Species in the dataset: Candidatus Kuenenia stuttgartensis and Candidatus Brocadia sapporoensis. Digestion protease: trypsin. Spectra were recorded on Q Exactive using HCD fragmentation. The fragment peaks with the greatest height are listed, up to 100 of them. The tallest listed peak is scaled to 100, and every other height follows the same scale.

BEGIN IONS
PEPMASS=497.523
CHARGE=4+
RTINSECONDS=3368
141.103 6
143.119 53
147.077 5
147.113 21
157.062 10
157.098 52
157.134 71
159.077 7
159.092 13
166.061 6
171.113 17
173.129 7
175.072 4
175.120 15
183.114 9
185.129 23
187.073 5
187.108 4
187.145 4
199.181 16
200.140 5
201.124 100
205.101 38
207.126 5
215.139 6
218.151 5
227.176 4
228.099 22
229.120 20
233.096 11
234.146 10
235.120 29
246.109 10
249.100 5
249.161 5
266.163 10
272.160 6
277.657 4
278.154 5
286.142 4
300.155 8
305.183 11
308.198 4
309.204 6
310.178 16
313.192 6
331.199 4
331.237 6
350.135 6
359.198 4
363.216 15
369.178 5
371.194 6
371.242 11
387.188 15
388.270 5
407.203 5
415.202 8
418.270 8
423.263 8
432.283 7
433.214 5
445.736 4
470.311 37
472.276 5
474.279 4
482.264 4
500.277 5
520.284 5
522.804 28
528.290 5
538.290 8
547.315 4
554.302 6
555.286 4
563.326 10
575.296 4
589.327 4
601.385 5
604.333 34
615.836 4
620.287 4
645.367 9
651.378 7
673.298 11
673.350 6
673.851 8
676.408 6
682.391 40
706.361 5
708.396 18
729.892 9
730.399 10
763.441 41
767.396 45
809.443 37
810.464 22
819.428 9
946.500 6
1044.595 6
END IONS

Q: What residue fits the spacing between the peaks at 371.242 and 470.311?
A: Taking the difference yields 99.069, in agreement with valine (V), residue mass 99.068.

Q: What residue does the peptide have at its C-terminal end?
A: That is arginine (R).

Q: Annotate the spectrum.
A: 175.120 y1 +R, 371.242 y3 +PV, 470.311 y4 +V, 682.391 y6 +PD, 474.279 y8++ +HK, 1044.595 y9 +P, 522.804 y9++, 615.836 y11++ +AD, 673.350 y12++ +D, 729.892 y13++ +I, 171.113 b2 +GL, 143.119 a2, 673.851 y12++ isotope, 730.399 y13++ isotope

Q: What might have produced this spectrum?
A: {"GLSSAIIDADPHKPDVPVR": 0.99}
Probably co-isolated: ALTGLDIYK, 2+, precursor 497.29. Ions: 147.113 y1, 185.129 b2, 310.178 y2, 423.263 y3, 538.290 y4, 651.378 y5, 708.396 y6, 809.443 y7